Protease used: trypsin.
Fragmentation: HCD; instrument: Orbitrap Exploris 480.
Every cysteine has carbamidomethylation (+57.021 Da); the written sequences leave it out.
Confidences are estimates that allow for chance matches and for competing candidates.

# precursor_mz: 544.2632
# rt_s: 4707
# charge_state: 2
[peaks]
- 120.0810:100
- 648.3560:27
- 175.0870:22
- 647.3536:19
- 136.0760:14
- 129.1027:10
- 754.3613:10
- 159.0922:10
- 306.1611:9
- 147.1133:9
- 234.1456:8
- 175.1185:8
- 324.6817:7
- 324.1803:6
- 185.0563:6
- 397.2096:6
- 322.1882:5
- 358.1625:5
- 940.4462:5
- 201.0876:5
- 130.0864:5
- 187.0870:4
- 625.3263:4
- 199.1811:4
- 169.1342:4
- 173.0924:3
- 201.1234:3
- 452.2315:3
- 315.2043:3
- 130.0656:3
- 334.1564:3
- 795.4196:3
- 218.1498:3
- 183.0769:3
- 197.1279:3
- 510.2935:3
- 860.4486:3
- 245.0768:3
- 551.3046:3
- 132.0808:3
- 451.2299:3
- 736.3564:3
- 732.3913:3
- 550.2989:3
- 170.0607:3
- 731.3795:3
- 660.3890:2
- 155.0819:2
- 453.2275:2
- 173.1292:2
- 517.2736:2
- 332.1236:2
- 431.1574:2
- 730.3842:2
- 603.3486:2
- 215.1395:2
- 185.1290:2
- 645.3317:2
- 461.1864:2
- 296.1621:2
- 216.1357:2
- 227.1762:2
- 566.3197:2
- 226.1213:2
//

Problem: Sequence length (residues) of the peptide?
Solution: 8 residues in total.

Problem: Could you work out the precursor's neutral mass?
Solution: Evaluating 2 × (m/z − 1.00728) gives 1086.512 Da.

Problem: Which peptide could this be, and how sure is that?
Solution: FWEDLYSK 0.90

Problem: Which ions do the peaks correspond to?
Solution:
| m/z | ion |
|---|---|
| 120.0810 | immonium F |
| 129.1027 | y1-H2O |
| 130.0864 | y1-NH3 |
| 136.0760 | immonium Y |
| 147.1133 | y1 |
| 159.0922 | immonium W |
| 216.1357 | y2-H2O |
| 234.1456 | y2 |
| 245.0768 | int(ED) |
| 306.1611 | a2 |
| 334.1564 | b2 |
| 358.1625 | int(EDL) |
| 397.2096 | y3 |
| 431.1574 | int(WED) |
| 510.2935 | y4 |
| 625.3263 | y5 |
| 736.3564 | y6-H2O |
| 754.3613 | y6 |
| 940.4462 | y7 |

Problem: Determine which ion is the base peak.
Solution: That peak, m/z 120.0810, is immonium F: the immonium ion of phenylalanine.

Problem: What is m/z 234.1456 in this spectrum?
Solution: Ion y2 is the peak at m/z 234.1456: the last 2 residues (SK), charge 1+.